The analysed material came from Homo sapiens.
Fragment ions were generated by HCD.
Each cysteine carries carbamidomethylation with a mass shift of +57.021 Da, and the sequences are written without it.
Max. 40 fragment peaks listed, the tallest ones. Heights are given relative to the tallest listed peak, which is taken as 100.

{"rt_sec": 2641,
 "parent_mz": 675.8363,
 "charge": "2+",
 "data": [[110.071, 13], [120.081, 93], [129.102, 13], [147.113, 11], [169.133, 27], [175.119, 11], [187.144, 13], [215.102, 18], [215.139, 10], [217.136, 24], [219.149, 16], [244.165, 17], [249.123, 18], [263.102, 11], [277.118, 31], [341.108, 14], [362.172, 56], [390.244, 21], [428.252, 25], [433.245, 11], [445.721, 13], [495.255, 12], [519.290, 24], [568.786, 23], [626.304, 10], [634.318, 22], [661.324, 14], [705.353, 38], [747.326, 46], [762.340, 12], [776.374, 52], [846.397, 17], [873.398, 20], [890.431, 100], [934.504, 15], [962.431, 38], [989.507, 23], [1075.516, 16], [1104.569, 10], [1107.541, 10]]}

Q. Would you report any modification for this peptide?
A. None.

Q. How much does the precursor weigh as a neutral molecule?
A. Computed: 1349.658 Da. Method: (m/z − 1.00728) × 2.

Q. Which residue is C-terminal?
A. Residue: lysine (K).

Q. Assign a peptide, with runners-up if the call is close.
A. VDFVNAADESRK, probability 0.99

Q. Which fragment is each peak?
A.
120.081 imm F
129.102 y1-H2O
147.113 y1
215.102 b2
263.102 internal DF
362.172 b3
390.244 y3
445.721 y8++
495.255 y9++
519.290 y4
568.786 y10++
626.304 y11++
634.318 y5
705.353 y6
873.398 y8-NH3
890.431 y8
989.507 y9

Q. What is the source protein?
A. Serpin B13 (SERPINB13, Q9UIV8), residues 135 to 146.

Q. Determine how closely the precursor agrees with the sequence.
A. The calculated m/z comes out at 675.8360, for an error of +0.4 ppm.